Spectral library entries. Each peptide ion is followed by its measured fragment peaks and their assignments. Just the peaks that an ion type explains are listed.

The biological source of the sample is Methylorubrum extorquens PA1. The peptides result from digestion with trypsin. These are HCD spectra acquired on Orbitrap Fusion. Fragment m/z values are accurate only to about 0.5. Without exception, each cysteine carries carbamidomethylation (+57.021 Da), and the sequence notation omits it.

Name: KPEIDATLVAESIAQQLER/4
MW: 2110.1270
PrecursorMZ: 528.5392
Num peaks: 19
157.1 90 y1-18
175.2 43 y1
304.1 35 y2
355.3 43 b3
417.2 68 y3
545.3 92 y4
584.4 38 b11^2+
654.4 32 b6
673.5 65 y5
674.4 29 y5 13C
737.4 69 b7-18
744.5 100 y6
745.5 38 y6 13C
755.4 83 b7
756.4 47 b7 13C
868.5 75 b8
869.5 50 b8 13C
944.6 35 y8
967.7 29 b9
Confidence in the match: 0.99

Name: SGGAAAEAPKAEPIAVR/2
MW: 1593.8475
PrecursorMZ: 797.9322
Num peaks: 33
175.1 15 y1
202.2 7 b3
273.1 6 b4
316.1 5 a5
326.1 14 b5-18
344.1 13 b5
345.2 5 y3
397.2 14 b6-18
442.3 41 y8^2+
491.0 6 y9^2+
526.2 33 b7-18
544.3 12 b7
555.3 46 y5
556.4 6 y5 13C
597.2 13 b8-18
615.3 10 b8
626.5 17 y12^2+
662.1 24 y13^2+
684.5 11 y6
697.6 11 y14^2+
725.9 9 y15^2+
745.6 12 y16-18^2+
755.5 15 y7
789.0 7 p-18^2+
980.6 100 y9
981.7 24 y9 13C
1040.7 9 b12
1051.7 35 y10
1052.7 17 y10 13C
1180.7 24 y11
1181.8 9 y11 13C
1251.7 17 y12
1252.8 10 y12 13C
Confidence in the match: 0.99

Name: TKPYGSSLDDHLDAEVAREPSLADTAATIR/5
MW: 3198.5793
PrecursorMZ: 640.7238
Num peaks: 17
175.1 19 y1
230.2 55 b2
288.1 14 y2
389.2 42 y3
460.3 100 y4
461.2 37 y4 13C
531.5 60 y5
532.3 12 y5 13C
632.5 28 y6
657.9 18 b12^2+
729.4 13 y7-18
747.6 28 y7
786.0 19 y15^2+
815.5 14 b15^2+
818.6 19 y8
864.8 14 b16^2+
1068.5 36 y20^2+
Confidence in the match: 0.99